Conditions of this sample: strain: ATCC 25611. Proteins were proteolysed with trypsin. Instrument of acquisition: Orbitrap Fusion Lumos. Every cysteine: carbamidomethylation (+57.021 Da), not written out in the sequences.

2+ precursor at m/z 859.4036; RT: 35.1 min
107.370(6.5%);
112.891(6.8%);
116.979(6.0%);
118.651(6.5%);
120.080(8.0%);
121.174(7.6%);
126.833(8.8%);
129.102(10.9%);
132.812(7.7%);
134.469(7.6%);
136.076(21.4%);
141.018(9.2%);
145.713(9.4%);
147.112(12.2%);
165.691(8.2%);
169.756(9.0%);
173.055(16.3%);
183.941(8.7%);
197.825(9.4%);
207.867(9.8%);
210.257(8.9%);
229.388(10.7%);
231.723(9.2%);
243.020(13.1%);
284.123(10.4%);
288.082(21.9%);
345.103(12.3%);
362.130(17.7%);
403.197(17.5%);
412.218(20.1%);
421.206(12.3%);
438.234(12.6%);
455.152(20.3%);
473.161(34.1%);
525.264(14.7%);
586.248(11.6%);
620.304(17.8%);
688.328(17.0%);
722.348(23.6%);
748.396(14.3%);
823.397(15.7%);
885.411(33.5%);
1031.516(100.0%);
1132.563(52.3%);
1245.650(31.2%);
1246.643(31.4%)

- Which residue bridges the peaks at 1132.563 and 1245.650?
  The separation is 113.087, consistent with leucine or isoleucine (L/I) at residue mass 113.084.

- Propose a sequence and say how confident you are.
  N[Deamidated]GDGQITPADKYFYK, high

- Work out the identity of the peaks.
  120.080 is imm(F), 129.102 is y1-H2O, 136.076 is imm(Y), 147.112 is y1, 173.055 is b2, 284.123 is PAD internal, 288.082 is b3, 345.103 is b4, 412.218 is PADK internal, 455.152 is b5-H2O, 473.161 is b5, 586.248 is b6, 620.304 is y4, 722.348 is PADKYF internal, 748.396 is y5, 1031.516 is y8, 1132.563 is y9, 1245.650 is y10, 1246.643 is y10 M+1

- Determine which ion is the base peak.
  m/z 1031.516 represents y8, namely the last 8 residues (PADKYFYK), charge 1+.